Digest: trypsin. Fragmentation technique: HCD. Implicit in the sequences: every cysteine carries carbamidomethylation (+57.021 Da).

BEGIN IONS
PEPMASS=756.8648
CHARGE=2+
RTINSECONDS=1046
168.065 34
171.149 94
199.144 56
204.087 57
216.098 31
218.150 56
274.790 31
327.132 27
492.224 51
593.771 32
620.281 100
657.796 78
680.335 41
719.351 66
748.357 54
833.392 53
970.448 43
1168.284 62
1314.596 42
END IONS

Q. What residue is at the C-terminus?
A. Lysine, K.

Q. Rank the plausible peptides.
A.
1. VVENTHNVGAGGCAK [confident]

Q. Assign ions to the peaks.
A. a_2 at 171.149 | b_2 at 199.144 | int NT at 216.098 | y_2 at 218.150 | y_5 at 492.224 | y_7 at 620.281 | y_13++ at 657.796 | b_6 at 680.335 | y_8 at 719.351 | prec-NH3++ at 748.357 | y_9 at 833.392 | y_10 at 970.448 | y_13 at 1314.596

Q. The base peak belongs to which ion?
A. The annotation at m/z 620.281 is y_7, which stands for the last 7 residues (GAGGCAK), charge 1+.

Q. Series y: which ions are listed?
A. y2, y5, y7, y8, y9, y10 and y13.

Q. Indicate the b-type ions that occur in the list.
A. b2 and b6.

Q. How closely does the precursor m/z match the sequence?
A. The expected m/z is 756.8648, making the error 0.0 ppm.